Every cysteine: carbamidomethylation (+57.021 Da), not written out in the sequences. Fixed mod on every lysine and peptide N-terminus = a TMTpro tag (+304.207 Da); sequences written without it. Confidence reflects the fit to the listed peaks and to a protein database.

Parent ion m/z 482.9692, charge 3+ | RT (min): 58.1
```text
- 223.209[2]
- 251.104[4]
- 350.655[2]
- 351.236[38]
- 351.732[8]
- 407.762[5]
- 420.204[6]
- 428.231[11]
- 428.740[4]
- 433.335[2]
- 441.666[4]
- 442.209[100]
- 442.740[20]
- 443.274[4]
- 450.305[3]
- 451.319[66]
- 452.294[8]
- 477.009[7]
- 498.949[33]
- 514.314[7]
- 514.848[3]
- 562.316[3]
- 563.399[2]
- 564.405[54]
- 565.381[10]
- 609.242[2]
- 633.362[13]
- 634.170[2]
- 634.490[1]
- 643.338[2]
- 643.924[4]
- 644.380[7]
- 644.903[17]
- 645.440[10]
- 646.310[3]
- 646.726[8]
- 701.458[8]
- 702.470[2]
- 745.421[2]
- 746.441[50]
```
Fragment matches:
mz,ion
451.319,y1
564.405,y2
701.458,y3
351.236,y3^2
562.316,b3
633.362,b4
746.441,b5
351.732,y3^2 iso1
702.470,y3 iso1
Top hit: DAAALHIK
Probability correct: 0.99
Molecular formula: C53[13C]14H113N13[15N]4O17
Calculated monoisotopic mass: 1445.8851 Da
Mass error: +0.4 ppm
Bonds covered: 5 of 7
Taxon: Streptomyces formicae
Precursor neutral mass: 1445.886 Da

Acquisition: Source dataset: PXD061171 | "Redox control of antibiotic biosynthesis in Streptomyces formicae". Species of origin: Streptomyces formicae. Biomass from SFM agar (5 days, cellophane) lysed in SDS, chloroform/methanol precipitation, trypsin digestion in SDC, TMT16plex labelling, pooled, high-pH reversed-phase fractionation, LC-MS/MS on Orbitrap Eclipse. The protease used was trypsin. Spectra were acquired by CID fragmentation; the instrument was Orbitrap Eclipse.